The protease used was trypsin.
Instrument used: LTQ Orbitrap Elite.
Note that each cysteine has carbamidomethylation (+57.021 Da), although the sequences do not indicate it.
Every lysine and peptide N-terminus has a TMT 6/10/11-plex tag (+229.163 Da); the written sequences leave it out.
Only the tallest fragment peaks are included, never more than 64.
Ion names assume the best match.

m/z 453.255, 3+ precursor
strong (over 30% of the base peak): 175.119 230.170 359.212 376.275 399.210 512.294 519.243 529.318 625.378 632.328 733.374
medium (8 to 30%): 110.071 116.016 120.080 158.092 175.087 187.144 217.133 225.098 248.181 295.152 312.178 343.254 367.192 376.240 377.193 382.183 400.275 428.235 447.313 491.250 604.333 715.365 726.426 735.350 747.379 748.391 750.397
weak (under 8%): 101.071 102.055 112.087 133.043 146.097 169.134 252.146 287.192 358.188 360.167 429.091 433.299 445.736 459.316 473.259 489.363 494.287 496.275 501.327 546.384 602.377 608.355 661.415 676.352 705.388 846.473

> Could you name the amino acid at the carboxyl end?
Arginine [R].

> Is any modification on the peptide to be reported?
No modification to report.

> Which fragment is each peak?
175.119 [y1 +R], 312.178 [y2 +H], 399.210 [y3 +S], 512.294 [y4 +L], 625.378 [y5 +L], 726.426 [y6 +T], 359.212 [b1 +E], 519.243 [b2 +C], 632.328 [b3 +L], 733.374 [b4 +T], 158.092 [y1-NH3], 295.152 [y2-NH3], 382.183 [y3-NH3], 494.287 [y4-H2O], 608.355 [y5-NH3], 715.365 [b4-H2O], 491.250 [a2], 604.333 [a3], 225.098 [int. SH], 102.055 [imm(E)], 110.071 [imm(H)], 112.087 [imm(R-NH3)], 133.043 [imm(C(cam))], 230.170 [tag ion]

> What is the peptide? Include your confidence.
1. ECLTLLSHR - near certain

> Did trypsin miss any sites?
None.